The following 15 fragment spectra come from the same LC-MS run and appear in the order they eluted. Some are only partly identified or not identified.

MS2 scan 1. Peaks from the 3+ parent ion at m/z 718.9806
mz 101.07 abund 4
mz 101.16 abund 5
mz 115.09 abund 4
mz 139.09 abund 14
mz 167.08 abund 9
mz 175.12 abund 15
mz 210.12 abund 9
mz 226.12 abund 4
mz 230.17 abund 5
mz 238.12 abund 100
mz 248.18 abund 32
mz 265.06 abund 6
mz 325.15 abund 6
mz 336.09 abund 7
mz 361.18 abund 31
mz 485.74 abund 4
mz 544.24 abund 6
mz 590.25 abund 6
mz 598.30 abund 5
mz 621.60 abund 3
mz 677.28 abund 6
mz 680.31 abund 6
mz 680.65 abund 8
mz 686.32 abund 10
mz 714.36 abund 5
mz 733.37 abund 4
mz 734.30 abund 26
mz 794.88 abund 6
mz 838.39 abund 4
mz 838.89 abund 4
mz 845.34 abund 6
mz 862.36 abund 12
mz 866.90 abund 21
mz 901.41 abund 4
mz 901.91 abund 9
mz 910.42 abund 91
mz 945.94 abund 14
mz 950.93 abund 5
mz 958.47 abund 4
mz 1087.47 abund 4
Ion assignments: y1 at 175.12, y3 at 361.18, y6 at 590.25, y7 at 677.28, y8 at 734.30, y9 at 862.36, y11 at 1087.47, y11++ at 544.24, y9-NH3 at 845.34, parent-H3PO4+++ at 686.32, int. AGP at 226.12, immonium Q at 101.07, intact tag at 230.17
Plausible peptides:
- [TMT6plex]-S[Phospho]PASGSGSAGPQQGSGGDGER [0.35]
- [TMT6plex]-SPASGSGS[Phospho]AGPQQGSGGDGER [0.20]
- [TMT6plex]-SPASGS[Phospho]GSAGPQQGSGGDGER [0.20]
- [TMT6plex]-SPAS[Phospho]GSGSAGPQQGSGGDGER [0.15]
The site of the modification is ambiguous.
Source protein: Acyl-CoA-binding domain-containing protein 5A (acbd5a, Q502L1)

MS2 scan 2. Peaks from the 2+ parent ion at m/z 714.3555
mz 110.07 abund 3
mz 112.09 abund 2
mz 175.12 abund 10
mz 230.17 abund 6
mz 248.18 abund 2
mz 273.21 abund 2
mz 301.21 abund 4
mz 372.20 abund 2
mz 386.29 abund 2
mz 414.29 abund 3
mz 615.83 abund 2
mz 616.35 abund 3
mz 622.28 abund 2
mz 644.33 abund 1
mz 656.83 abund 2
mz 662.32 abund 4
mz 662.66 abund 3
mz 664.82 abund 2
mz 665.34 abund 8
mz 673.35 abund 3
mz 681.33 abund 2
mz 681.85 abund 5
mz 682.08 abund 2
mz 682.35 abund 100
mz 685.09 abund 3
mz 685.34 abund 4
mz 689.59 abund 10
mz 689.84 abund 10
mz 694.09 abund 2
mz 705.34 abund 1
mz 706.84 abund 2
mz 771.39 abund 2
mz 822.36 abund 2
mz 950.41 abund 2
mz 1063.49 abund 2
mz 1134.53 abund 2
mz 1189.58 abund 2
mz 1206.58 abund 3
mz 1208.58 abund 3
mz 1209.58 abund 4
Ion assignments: y1 at 175.12, b1 at 301.21, b2 at 414.29, y8-CH4SO at 822.36, y10-CH4SO at 1063.49, b10-CH4SO at 1189.58, a1 at 273.21, a2 at 386.29, parent-CH4SO++ at 682.35, parent-H2O++ at 705.34, immonium R-NH3 at 112.09, intact tag at 230.17
Plausible peptides:
- [TMT6plex]-AIQSSM[Oxidation]SSSER [0.90]
PTMs: a TMT 6/10/11-plex tag on the N-terminus and oxidation on M6; Theoretical neutral mass: 1426.6925 Da; Mass error: +2.8 ppm; Backbone bonds with an ion: 3 of 10; Source protein: Spectrin beta chain (sptbn2, A0AB32TRJ9)

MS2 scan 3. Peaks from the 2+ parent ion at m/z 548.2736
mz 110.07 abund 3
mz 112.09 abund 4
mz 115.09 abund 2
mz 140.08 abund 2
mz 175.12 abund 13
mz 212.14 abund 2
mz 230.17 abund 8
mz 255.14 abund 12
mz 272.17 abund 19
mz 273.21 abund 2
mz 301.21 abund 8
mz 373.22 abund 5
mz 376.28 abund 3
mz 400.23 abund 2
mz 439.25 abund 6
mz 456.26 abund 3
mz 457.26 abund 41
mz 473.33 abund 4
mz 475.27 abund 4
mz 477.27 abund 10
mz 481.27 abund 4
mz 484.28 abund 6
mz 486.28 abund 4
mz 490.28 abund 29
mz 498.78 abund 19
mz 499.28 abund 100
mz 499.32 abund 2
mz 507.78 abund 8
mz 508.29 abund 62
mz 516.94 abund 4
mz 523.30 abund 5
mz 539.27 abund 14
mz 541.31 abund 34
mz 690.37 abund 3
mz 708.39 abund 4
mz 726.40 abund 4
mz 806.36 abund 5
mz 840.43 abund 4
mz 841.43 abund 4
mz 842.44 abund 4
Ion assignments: y1 at 175.12, y2 at 272.17, y3 at 373.22, y5 at 541.31, b1 at 301.21, y2-NH3 at 255.14, y5-H2O at 523.30, b3-H3PO4 at 457.26, b6-H3PO4 at 726.40, b6-H2O at 806.36, a1 at 273.21, parent-H3PO4++ at 499.28, parent-H2O++ at 539.27, immonium R-NH3 at 112.09, intact tag at 230.17
Plausible peptides:
- [TMT6plex]-ASS[Phospho]PATPR [0.80]
- [TMT6plex]-AS[Phospho]SPATPR [0.05]
- something else [0.15]
The site of the modification is ambiguous.
Source protein: MAP7 domain-containing protein 1b isoform X1 (map7d1b, A0A8M2BL29)

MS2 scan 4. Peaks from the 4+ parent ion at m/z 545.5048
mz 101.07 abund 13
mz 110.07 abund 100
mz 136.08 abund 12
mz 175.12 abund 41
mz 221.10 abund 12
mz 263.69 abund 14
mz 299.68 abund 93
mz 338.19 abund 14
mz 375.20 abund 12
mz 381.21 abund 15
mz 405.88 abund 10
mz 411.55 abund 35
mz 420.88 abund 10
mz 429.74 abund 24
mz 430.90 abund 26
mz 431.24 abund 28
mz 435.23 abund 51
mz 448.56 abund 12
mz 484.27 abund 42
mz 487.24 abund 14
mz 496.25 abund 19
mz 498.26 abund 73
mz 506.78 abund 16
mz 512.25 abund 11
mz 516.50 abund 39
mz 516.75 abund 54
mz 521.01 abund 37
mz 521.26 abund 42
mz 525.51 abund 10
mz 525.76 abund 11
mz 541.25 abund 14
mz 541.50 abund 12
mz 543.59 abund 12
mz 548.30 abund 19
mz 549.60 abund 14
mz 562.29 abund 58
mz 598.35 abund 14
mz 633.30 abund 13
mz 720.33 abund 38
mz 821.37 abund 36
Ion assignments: y1 at 175.12, y3 at 435.23, b3 at 598.35, b3++ at 299.68, b4++ at 381.21, b5++ at 429.74, b6++ at 498.26, b7++ at 562.29, b7+++ at 375.20, b8+++ at 420.88, y5-H3PO4 at 633.30, y6-H3PO4 at 720.33, y7-H3PO4 at 821.37, parent-H3PO4++++ at 521.01, parent-NH3++++ at 541.25, immonium Q at 101.07, immonium H at 110.07, immonium Y at 136.08, parent-H3PO4++++ M+1 at 521.26, parent-NH3++++ M+1 at 541.50
Plausible peptides:
- [TMT6plex]-RPDYPHQHTSES[Phospho]PYR [0.90]
- [TMT6plex]-RPDYPHQHTS[Phospho]ESPYR [0.05]
The site of the modification is ambiguous.
PTMs: a TMT 6/10/11-plex tag on the N-terminus and phosphorylation on S12; Theoretical neutral mass: 2177.9847 Da; Mass error: +2.5 ppm; Backbone bonds with an ion: 8 of 14; Source protein: RNA-binding motif protein 14a (rbm14a, Q503D7)

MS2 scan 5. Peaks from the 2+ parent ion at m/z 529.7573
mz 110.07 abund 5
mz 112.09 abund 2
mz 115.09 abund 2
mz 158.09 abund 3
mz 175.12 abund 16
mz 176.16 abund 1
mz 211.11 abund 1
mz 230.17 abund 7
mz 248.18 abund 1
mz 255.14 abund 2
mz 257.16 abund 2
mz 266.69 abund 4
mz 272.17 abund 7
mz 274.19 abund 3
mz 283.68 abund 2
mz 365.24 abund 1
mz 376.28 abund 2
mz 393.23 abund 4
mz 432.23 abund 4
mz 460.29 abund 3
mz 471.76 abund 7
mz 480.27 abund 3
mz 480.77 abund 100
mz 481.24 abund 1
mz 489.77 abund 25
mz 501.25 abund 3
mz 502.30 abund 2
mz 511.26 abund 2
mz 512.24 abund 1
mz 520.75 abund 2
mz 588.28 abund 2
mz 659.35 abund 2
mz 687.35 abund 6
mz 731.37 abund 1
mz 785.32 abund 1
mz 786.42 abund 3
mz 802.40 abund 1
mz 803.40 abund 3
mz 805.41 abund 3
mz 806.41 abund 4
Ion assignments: y1 at 175.12, y2 at 274.19, y4 at 460.29, b2 at 432.23, b5 at 785.32, y1-NH3 at 158.09, y2-NH3 at 257.16, b3-H3PO4 at 501.25, b4-H3PO4 at 588.28, b5-H3PO4 at 687.35, b6-H3PO4 at 786.42, parent-H3PO4++ at 480.77, parent-H2O++ at 520.75, immonium R-NH3 at 112.09, intact tag at 230.17
Plausible peptides:
- [TMT6plex]-SDS[Phospho]SVVR [0.70]
- something else [0.30]

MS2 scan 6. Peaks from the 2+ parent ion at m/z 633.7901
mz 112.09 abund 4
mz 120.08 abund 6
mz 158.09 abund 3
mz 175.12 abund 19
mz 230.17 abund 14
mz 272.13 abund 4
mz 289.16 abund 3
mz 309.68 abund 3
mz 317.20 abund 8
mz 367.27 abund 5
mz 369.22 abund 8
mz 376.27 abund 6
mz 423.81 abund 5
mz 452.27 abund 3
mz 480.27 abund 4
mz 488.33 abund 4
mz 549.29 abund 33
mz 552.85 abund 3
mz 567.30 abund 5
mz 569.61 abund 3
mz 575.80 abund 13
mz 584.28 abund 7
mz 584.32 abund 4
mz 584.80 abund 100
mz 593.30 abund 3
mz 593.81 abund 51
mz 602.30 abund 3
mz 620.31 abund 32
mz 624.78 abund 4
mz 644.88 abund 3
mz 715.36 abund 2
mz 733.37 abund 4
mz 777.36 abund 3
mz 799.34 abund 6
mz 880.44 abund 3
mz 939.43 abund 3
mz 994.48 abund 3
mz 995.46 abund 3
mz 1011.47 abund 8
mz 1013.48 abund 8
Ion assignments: y1 at 175.12, y2 at 289.16, y5 at 620.31, b1 at 317.20, b2 at 480.27, y1-NH3 at 158.09, y2-NH3 at 272.13, y5-H2O at 602.30, b3-H3PO4 at 549.29, b5-H3PO4 at 733.37, b6-H3PO4 at 880.44, b7-H3PO4 at 994.48, a2 at 452.27, parent-H3PO4++ at 584.80, parent-H2O++ at 624.78, immonium R-NH3 at 112.09, immonium F at 120.08, intact tag at 230.17
Plausible peptides:
- [TMT6plex]-SYS[Phospho]PSFNR [0.95]
PTMs: a TMT 6/10/11-plex tag on the N-terminus and phosphorylation on S3; Theoretical neutral mass: 1265.5645 Da; Mass error: +0.9 ppm; Backbone bonds with an ion: 5 of 7; Source protein: Rho GTPase-activating protein 23 isoform X1 (arhgap23a, A0A8M1RNB3)

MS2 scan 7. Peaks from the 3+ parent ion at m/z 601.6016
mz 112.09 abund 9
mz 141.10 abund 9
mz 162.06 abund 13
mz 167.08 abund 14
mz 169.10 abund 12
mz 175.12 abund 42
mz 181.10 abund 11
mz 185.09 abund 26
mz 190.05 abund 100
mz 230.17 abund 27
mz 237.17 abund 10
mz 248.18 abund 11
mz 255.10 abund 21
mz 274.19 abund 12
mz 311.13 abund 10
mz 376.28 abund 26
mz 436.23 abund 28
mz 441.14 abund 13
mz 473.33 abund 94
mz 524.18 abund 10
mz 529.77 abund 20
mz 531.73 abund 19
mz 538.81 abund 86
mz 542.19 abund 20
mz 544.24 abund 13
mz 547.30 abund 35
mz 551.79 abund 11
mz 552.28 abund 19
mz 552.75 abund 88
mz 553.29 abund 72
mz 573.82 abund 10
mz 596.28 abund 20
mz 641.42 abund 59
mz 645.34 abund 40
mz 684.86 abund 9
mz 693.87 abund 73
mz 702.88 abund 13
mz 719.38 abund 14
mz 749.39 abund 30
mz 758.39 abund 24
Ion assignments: y1 at 175.12, y3 at 436.23, y7++ at 538.81, b1 at 190.05, y8-NH3++ at 573.82, y10-H3PO4++ at 645.34, y11-H3PO4++ at 693.87, y12-H3PO4++ at 758.39, b2-CH4SO at 255.10, b5-H3PO4 at 542.19, a1 at 162.06, immonium R-NH3 at 112.09, intact tag at 230.17
Plausible peptides:
- [Acetyl]-M[Oxidation]EPS[Phospho]GSPAK[TMT6plex]DNFR [0.55]
- [Acetyl]-M[Oxidation]EPSGS[Phospho]PAK[TMT6plex]DNFR [0.40]
The site of the modification is ambiguous.
Source protein: Importin subunit alpha (kpna6, E7F7U9)

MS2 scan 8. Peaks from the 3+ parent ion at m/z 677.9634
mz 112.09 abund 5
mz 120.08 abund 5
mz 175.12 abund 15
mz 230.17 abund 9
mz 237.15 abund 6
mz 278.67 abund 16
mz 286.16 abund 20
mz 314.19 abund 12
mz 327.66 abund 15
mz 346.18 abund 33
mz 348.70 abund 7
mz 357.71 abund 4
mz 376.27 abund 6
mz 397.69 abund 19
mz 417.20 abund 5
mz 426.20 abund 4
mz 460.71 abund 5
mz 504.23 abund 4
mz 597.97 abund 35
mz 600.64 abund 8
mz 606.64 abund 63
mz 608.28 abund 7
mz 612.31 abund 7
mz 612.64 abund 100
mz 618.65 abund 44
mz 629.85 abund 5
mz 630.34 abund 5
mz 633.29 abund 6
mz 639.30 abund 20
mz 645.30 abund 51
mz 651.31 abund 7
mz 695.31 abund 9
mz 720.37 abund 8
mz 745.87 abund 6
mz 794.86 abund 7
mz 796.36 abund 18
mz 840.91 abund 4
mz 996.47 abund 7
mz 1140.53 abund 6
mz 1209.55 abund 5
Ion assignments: y1 at 175.12, y3 at 346.18, y5 at 608.28, y6 at 695.31, y7 at 796.36, y9 at 996.47, y11 at 1140.53, b2++ at 237.15, b3++ at 327.66, y12-H3PO4 at 1209.55, b3-H3PO4++ at 278.67, b4-H3PO4++ at 314.19, b5-H3PO4++ at 397.69, b6-H3PO4++ at 426.20, b13-H3PO4++ at 794.86, parent-H3PO4+++ at 645.30, immonium R-NH3 at 112.09, immonium F at 120.08, intact tag at 230.17
Plausible peptides:
- [TMT6plex]-SRT[Phospho]AS[Phospho]GSSITSFDGNR [0.75]
- [TMT6plex]-S[Phospho]RTAS[Phospho]GSSITSFDGNR [0.25]
The site of the modification is ambiguous.
Source protein: Protein NDRG1a isoform X1 (ndrg1a, A0AC58HZ95)

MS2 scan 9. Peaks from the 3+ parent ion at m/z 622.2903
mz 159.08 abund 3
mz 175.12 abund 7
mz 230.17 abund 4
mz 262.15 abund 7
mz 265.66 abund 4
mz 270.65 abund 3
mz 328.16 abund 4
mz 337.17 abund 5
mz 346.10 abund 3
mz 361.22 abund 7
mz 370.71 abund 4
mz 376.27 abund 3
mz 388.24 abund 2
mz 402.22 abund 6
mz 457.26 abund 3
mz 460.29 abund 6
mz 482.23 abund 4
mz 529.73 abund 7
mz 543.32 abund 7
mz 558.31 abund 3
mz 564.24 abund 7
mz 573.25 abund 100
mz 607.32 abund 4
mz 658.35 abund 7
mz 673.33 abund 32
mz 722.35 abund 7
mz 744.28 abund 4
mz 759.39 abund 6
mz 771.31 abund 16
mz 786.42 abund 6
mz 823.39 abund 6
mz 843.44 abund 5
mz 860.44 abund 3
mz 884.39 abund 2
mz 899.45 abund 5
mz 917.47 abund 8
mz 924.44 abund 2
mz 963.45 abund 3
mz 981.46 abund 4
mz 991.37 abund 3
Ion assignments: y1 at 175.12, y2 at 262.15, y3 at 361.22, y4 at 460.29, y5 at 607.32, y6 at 722.35, y7 at 823.39, y8 at 924.44, y9 at 981.46, b2 at 388.24, b5 at 771.31, b6 at 884.39, y5-CH4SO at 543.32, y6-CH4SO at 658.35, y7-CH4SO at 759.39, y8-CH4SO at 860.44, y9-CH4SO at 917.47, y9-H2O at 963.45, y9-H2O++ at 482.23, b3-H3PO4 at 457.26, b4-H3PO4 at 558.31, b5-H3PO4 at 673.33, b6-H3PO4 at 786.42, b7-H3PO4 at 843.44, intact tag at 230.17
Plausible peptides:
- [TMT6plex]-SAS[Phospho]TDLGTTDM[Oxidation]VVSR [0.80]
- [TMT6plex]-SAST[Phospho]DLGTTDM[Oxidation]VVSR [0.15]
The site of the modification is ambiguous.
Source protein: R3H domain-containing protein 2 isoform X1 (r3hdm2, A0AC58JWM1)

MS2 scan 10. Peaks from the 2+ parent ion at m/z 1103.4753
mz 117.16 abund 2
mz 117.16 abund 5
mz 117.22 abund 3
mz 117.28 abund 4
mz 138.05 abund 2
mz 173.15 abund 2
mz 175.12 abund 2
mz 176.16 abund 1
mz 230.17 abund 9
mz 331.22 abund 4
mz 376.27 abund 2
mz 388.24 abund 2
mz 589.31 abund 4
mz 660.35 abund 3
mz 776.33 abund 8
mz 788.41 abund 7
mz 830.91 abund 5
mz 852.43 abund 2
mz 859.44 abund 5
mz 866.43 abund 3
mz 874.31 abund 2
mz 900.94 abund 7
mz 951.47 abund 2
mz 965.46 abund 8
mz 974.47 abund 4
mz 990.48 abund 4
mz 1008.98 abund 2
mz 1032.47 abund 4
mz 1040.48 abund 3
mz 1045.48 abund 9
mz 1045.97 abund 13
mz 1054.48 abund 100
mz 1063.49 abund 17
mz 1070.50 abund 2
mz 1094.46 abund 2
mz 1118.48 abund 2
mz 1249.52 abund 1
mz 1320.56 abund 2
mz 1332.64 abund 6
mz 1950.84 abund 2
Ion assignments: y7 at 874.31, b1 at 331.22, b2 at 388.24, b4 at 589.31, b5 at 660.35, b6 at 788.41, b7 at 859.44, b8 at 990.48, b11 at 1332.64, b14++ at 830.91, b15++ at 866.43, y7-H3PO4 at 776.33, y10-H3PO4 at 1118.48, y11-H3PO4 at 1249.52, y12-H3PO4 at 1320.56, b16-H3PO4++ at 900.94, b17-H3PO4++ at 965.46, parent-H3PO4++ at 1054.48, parent-H2O++ at 1094.46, intact tag at 230.17
Plausible peptides:
- [TMT6plex]-TGSNAQAMLNDTARAS[Phospho]EC[Carbamidomethyl] [0.99]
PTMs: a TMT 6/10/11-plex tag on the N-terminus, phosphorylation on S16 and carbamidomethylation on C18; Theoretical neutral mass: 2204.9394 Da; Mass error: -1.5 ppm; Backbone bonds with an ion: 10 of 17; Source protein: Phospholemman isoform X1 (fxyd3, A0AC58HGF2)

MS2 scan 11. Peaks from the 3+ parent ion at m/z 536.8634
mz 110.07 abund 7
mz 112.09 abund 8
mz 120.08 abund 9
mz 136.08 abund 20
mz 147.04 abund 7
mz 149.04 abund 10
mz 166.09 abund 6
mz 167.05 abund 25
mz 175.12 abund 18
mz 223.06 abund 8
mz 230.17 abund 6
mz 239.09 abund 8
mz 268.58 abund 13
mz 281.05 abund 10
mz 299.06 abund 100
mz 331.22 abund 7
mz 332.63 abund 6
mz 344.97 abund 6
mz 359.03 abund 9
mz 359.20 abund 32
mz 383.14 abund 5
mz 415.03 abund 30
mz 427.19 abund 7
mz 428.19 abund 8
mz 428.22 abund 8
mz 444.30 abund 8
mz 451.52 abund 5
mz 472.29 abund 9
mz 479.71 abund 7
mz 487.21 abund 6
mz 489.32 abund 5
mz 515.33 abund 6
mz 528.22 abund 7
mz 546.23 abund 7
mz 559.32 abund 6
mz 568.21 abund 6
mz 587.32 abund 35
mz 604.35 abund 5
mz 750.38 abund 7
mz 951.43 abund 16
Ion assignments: no ion series assigned
Plausible peptides: unassigned

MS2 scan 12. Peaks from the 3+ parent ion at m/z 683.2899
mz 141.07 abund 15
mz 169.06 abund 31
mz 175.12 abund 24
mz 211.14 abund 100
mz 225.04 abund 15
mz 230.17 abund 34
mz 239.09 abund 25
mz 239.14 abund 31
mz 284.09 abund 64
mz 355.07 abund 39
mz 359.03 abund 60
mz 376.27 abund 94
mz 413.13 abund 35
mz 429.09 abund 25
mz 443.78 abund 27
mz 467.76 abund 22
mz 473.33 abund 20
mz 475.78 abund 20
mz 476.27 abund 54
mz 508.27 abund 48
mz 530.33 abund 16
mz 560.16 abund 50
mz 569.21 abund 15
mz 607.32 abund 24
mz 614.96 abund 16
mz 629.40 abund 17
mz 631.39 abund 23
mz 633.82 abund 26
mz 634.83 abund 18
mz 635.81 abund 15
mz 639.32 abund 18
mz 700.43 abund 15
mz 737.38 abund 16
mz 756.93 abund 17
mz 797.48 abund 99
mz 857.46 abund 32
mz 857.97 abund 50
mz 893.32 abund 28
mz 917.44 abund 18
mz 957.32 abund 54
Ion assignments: no ion series assigned
Plausible peptides: no reliable match

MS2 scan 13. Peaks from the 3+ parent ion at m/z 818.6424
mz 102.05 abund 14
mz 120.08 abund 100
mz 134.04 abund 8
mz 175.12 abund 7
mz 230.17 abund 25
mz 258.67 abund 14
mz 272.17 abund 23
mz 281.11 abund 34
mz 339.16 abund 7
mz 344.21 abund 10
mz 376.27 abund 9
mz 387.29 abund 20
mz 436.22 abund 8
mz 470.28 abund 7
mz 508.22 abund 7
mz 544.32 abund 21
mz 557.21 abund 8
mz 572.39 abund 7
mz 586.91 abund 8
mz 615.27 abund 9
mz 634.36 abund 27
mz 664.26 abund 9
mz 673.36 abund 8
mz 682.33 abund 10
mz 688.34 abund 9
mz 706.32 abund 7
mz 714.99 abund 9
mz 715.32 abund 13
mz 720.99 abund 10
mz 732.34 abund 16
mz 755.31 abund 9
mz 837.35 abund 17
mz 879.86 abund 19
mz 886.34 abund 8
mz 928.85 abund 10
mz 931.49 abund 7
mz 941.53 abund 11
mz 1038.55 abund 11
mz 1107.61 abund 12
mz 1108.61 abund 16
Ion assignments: no ion series assigned
Plausible peptides: no reliable match

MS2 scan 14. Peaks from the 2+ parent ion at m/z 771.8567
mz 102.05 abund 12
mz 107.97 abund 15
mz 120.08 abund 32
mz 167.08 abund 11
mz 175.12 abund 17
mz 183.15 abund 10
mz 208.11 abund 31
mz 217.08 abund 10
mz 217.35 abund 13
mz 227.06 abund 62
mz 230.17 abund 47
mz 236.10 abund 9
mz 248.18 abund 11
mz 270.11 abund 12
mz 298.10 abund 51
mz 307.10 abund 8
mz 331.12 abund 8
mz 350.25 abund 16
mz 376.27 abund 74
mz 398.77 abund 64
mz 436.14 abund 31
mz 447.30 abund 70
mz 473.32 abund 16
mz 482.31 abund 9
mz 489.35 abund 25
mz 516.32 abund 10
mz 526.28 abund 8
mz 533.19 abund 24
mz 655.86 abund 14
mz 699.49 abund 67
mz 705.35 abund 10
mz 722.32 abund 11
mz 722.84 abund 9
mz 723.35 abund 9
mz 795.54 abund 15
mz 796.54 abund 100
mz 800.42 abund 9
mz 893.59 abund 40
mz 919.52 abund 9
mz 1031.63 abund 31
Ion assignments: y1 at 376.27, y2 at 489.35, y4 at 699.49, y5 at 796.54, y5++ at 398.77, y6 at 893.59, y6++ at 447.30, b2-H3PO4 at 227.06, b3-H3PO4 at 298.10, intact tag at 230.17
Plausible peptides:
- [Acetyl]-S[Phospho]DASS[Phospho]PPPLIK[TMT6plex] [0.75]
- [Acetyl]-S[Phospho]DAS[Phospho]SPPPLIK[TMT6plex] [0.20]
The site of the modification is ambiguous.
Source protein: Transcription factor ETV7 (etv7, A2RV31)

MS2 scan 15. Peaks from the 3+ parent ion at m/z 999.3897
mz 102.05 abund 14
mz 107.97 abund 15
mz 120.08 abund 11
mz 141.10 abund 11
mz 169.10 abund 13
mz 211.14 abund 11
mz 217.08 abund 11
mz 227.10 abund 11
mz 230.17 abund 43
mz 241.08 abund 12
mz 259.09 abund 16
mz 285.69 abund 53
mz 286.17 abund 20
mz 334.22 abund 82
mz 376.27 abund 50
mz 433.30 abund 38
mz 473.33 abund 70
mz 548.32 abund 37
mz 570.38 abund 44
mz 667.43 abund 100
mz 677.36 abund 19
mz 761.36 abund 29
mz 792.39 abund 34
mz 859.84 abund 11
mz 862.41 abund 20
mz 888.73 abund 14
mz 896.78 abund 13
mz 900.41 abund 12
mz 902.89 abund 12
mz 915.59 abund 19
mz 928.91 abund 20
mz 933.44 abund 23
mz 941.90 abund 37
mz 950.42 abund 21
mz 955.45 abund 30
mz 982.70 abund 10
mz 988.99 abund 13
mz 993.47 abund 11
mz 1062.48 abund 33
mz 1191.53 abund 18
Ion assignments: y1 at 376.27, y2 at 433.30, b4 at 761.36, b5 at 862.41, b6 at 933.44, b7 at 1062.48, b8 at 1191.53, immonium E at 102.05, intact tag at 230.17
Plausible peptides:
- [TMT6plex]-ETWDTAEEDS[Phospho]GTDS[Phospho]EYDENGK[TMT6plex] [0.30]
- [TMT6plex]-ETWDTAEEDS[Phospho]GT[Phospho]DSEYDENGK[TMT6plex] [0.10]
- [TMT6plex]-ETWDTAEEDSGT[Phospho]DS[Phospho]EYDENGK[TMT6plex] [0.10]
- [TMT6plex]-ETWDTAEEDSGTDS[Phospho]EY[Phospho]DENGK[TMT6plex] [0.05]
- something else [0.45]
The site of the modification is ambiguous.

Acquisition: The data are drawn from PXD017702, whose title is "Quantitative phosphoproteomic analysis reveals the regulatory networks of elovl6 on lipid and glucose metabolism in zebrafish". Sample from Danio rerio. Experimental condition: material: liver; extract: IMAC phosphopeptide enrichment; tmt mix: wild type and elovl6 knockout livers. Protease for the digest: trypsin. Acquisition: HCD on Q Exactive Plus.